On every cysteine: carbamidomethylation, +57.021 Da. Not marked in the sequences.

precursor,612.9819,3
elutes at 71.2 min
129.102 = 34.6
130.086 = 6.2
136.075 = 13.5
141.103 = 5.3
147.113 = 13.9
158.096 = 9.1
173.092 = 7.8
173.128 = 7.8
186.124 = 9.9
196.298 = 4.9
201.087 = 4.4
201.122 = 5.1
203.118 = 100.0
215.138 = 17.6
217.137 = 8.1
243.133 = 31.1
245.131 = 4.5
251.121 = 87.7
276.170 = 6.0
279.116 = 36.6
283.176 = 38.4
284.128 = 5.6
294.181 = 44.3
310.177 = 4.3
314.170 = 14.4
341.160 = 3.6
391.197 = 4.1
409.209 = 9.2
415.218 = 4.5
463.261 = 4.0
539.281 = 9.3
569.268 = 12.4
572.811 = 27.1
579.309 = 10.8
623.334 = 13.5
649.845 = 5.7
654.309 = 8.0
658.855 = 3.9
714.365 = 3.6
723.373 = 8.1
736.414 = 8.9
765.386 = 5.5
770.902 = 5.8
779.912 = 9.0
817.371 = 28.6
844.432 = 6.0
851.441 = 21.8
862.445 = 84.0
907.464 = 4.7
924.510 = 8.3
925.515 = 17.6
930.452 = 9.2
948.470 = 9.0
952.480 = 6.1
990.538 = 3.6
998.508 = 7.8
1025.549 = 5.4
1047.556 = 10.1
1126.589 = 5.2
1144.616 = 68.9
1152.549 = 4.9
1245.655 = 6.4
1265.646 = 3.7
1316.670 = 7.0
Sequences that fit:
1. FMLEATPGKPWGIDFK, 99%
Error: -2.3 ppm
Intensity explained: 68%
Bonds covered: 13 of 15
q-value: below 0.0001
Source protein: Glutamate--cysteine ligase (SMACR_03225, A0A8S8ZUE6)
Precursor neutral mass: 1835.924 Da
Stretches of unproven order: F1-M2, G12-I13
Ions assigned: 251.121 a2, 862.445 y7, 1144.616 y10, 294.181 y2, 283.176 int PGK, 279.116 b2, 129.102 y1-18, 243.133 int LE, 572.811 y10^2, 215.138 int LE-28, 314.170 int LEA, 147.113 y1, 623.334 y11^2, 569.268 int PWGID, 579.309 y5, 1047.556 y9, 186.124 int GK, 409.209 y3, 779.912 y14^2, 723.373 y13^2, 217.137 int ML-28, 173.092 int AT, 1245.655 y11, 130.086 y1-17, 844.432 y7-18, 276.170 y2-18, 770.902 y14-18^2, 649.845 y12-18^2, 765.386 y6, 1126.589 y10-18, 415.218 int LEAT, 245.131 int ML, 201.087 int EA, 391.197 y3-18, 658.855 y12^2, 341.160 int PWG, 990.538 y8, 714.365 y13-18^2

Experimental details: Material from Sordaria macrospora was analysed. Conditions of this sample: strain: R19027 (wild type); genotype: wild type; genome: PRJNA391581; material: mycelium; time: 7 days; medium: BMM liquid medium; method: trypsin digestion, pH 8. Peptides were produced with trypsin as the protease.